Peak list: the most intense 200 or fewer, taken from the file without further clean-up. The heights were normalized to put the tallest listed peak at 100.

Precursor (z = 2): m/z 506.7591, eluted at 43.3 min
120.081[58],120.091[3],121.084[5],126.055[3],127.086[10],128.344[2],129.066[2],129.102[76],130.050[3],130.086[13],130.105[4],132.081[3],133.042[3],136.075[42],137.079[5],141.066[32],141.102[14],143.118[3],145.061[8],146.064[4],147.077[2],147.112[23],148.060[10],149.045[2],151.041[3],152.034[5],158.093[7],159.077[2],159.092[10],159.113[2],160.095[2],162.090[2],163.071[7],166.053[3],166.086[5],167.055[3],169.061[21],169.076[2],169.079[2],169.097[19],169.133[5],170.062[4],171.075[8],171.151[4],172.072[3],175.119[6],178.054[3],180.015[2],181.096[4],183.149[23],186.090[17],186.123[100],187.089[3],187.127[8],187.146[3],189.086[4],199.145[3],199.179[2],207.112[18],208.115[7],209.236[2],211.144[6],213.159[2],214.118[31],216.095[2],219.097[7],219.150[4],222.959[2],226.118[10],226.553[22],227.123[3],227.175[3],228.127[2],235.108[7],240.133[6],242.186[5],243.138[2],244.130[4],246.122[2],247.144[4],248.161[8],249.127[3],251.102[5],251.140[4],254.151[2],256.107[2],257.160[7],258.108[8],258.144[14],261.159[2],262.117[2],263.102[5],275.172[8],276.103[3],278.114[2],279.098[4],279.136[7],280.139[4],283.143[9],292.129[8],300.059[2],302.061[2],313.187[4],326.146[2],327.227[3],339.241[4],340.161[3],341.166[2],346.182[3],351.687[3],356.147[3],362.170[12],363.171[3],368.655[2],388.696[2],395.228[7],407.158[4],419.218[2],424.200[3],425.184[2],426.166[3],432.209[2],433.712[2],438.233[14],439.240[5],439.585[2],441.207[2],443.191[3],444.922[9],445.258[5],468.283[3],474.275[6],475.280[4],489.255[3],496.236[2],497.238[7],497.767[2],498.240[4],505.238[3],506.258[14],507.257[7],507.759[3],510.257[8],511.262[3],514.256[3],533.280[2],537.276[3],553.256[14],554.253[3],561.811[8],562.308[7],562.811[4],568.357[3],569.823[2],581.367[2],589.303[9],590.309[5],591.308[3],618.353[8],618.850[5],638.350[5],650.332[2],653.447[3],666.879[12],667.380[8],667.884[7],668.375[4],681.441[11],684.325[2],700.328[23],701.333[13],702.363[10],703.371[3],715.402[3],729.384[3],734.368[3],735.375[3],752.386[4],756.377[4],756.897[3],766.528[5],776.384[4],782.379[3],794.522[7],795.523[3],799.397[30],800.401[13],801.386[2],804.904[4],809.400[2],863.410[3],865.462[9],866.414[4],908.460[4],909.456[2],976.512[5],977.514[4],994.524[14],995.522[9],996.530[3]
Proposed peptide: NVVFDYQK
Certainty: almost certain, 99%
Chemical formula: C47H69N11O14
Calculated monoisotopic mass: 1011.5025 Da
Cleavages seen: 6 of 7
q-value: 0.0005
Organism: Fervidobacterium pennivorans
Measured neutral mass: 1011.504 Da
Order not shown by the fragments: N1-V2
Peak labels: 147.112 is y1 | 275.172 is y2 | 438.233 is y3 | 553.256 is y4 | 700.328 is y5 | 799.397 is y6 | 214.118 is b2 | 313.187 is b3 | 129.102 is y1-H2O | 130.086 is y1-NH3 | 257.160 is y2-H2O | 258.144 is y2-NH3 | 186.123 is a2 | 362.170 is int VFD | 407.158 is int DYQ | 426.166 is int FDY | 120.081 is immonium F | 136.075 is immonium Y | 121.084 is immonium F isotope | 130.105 is y1-H2O isotope | 137.079 is immonium Y isotope | 187.127 is a2 isotope | 363.171 is int VFD isotope | 439.240 is y3 isotope | 701.333 is y5 isotope | 800.401 is y6 isotope
Likely interfering peptide: ANPLKELNKDFTK/3 at m/z 506.62, with 248.161 is y2 | 395.228 is y3 | 510.257 is y4 | 638.350 is y5 | 994.524 is y8

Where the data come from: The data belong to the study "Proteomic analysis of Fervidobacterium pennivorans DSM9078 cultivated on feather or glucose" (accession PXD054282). Sampled organism(s): Fervidobacterium pennivorans DSM 9078. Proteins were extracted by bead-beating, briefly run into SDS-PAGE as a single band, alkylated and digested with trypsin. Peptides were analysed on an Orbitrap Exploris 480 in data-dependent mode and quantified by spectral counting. Sample conditions: strain: DSM 9078; genome: CP003260. Digestion: trypsin. Instrument | Orbitrap Exploris 480.